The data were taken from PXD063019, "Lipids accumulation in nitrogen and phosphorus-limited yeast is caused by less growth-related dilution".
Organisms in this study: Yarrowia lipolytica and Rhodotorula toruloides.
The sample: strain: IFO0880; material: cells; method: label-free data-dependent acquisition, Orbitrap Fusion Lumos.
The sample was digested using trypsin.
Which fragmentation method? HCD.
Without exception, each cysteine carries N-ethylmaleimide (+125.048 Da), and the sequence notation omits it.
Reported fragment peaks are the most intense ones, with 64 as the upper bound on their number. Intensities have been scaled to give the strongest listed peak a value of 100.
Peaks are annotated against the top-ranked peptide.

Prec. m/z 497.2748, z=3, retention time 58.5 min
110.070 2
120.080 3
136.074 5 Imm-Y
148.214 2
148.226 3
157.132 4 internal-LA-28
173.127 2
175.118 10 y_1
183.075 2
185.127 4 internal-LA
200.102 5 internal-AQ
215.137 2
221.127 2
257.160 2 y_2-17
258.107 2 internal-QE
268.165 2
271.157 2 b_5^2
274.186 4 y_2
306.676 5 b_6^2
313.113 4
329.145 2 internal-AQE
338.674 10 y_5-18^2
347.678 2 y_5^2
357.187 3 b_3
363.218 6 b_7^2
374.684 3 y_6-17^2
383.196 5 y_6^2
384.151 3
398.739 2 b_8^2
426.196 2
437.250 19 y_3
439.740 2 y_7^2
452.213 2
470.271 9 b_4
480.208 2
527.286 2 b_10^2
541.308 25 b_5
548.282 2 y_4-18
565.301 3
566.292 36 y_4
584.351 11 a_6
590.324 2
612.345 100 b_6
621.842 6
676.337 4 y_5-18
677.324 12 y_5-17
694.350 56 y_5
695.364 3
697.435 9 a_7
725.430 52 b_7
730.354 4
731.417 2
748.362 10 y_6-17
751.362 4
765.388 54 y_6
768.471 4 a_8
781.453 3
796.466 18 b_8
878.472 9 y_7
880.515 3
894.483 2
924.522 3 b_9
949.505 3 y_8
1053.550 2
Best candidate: RAELAALAQEYVR [99%]
Mods: none
Formula: C65H108N20O20
Bonds covered: 10 of 12
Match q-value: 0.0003
Neutral mass: 1488.803 Da
Order taken from the database: R1-E3